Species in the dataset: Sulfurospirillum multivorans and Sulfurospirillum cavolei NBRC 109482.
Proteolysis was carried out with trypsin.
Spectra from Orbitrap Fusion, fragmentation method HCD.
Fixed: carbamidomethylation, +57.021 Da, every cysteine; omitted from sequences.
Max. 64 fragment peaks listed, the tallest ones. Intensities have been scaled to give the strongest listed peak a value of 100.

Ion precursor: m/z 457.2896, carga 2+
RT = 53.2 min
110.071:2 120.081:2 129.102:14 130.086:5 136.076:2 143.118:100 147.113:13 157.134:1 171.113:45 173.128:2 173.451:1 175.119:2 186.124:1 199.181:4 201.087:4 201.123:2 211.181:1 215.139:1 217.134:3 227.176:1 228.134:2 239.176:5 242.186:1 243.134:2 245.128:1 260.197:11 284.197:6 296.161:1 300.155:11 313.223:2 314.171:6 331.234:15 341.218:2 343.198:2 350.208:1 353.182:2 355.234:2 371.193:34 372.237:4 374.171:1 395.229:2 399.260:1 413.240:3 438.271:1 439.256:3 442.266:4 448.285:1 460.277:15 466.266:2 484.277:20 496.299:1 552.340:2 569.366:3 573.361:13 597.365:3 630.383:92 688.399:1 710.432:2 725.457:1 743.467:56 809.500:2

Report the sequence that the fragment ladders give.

The precursor at m/z 457.2896, charge 2+, has a neutral mass of 912.565 Da.

We read the y series from the C-terminus, starting from water plus a proton (19.018):
y1 147.113: +128.095 = K
y2 260.197: +113.084 = L/I
y3 331.234: +71.037 = A
y4 460.277: +129.043 = E
y5 573.361: +113.084 = L/I
y6 630.383: +57.022 = G
y7 743.467: +113.084 = L/I
Interval from the last y ion to the full peptide (MH+): 170.10 = a gap consistent with A + V, or G + L/I

b ions in order from the N-terminus, measured from a proton (1.007):
b2 171.113: +170.106 = a gap consistent with A + V, or G + L/I
b3 284.197: +113.084 = L/I
b4 341.218: +57.021 = G

Together the steps give <gap 170.106>LGLEALK, with each open stretch written as its mass. Any L could be I.

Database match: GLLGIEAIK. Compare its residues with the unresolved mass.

170.106 = GL (calculated 170.106)
The whole peptide comes to 912.564 Da, against 912.565 measured.

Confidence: confident, 99%
Peak identities:
129.102 → y1-18
130.086 → y1-17
143.118 → a2
147.113 → y1
171.113 → b2
199.181 → internal LL-28
201.087 → internal EA
215.139 → internal IE-28
227.176 → internal LL
242.186 → y2-18
243.134 → internal IE
260.197 → y2
284.197 → b3
296.161 → internal IEA-18
300.155 → internal GIE
313.223 → y3-18
314.171 → internal IEA
331.234 → y3
341.218 → b4
371.193 → internal GIEA
372.237 → y7^2+
413.240 → internal LGIE
442.266 → y4-18
448.285 → precursor-18^2+
460.277 → y4
573.361 → y5
630.383 → y6
725.457 → y7-18
743.467 → y7